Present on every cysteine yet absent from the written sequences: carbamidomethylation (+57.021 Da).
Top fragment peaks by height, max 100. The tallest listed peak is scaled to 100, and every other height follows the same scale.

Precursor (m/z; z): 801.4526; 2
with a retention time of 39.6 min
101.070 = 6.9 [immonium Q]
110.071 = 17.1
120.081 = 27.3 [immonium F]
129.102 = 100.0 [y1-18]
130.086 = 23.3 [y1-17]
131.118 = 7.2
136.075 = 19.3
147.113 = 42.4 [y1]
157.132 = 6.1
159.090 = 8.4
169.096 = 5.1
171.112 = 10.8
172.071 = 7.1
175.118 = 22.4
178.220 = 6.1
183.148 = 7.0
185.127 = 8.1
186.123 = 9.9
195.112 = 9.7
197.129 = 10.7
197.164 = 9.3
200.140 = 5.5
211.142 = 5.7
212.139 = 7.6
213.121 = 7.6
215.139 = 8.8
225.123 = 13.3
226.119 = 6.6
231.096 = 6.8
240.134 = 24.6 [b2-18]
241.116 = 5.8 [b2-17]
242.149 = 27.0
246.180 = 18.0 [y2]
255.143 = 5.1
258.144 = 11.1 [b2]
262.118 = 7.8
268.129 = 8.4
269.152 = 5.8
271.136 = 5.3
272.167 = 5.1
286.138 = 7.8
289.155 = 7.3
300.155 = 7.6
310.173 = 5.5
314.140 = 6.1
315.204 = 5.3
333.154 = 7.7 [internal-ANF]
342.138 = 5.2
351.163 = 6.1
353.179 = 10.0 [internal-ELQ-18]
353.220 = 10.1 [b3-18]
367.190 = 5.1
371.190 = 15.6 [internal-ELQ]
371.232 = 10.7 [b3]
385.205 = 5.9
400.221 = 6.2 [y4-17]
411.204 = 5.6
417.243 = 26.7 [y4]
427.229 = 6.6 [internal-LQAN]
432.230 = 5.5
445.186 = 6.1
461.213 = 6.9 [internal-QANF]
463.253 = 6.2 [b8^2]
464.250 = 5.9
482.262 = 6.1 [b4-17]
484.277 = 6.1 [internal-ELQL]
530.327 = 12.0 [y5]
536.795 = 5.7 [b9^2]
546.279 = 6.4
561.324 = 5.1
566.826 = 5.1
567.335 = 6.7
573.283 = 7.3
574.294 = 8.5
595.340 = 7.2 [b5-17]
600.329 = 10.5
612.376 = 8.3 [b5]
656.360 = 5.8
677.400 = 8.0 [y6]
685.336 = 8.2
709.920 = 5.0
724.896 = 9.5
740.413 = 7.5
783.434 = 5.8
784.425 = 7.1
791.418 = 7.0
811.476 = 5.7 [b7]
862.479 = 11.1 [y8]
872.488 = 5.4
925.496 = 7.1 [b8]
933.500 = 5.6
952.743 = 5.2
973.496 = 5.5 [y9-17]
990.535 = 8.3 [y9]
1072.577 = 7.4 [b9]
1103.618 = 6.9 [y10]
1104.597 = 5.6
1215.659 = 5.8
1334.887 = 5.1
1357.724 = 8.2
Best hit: KELQLQANFLGNVK
Estimated confidence: confident, 99%
Mods: none
Molecular formula: C72H120N20O21
Monoisotopic mass: 1600.8937 Da
Precursor error: -1.9 ppm
Matched intensity: 47%
Neutral mass: 1600.891 Da
Residues whose order the peaks leave open: K1-E2, G11-N12

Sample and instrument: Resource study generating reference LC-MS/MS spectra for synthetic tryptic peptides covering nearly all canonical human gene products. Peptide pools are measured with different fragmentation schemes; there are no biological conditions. Sample conditions: run type: standard. Fragmentation technique: HCD. Origin: chemical peptide synthesis.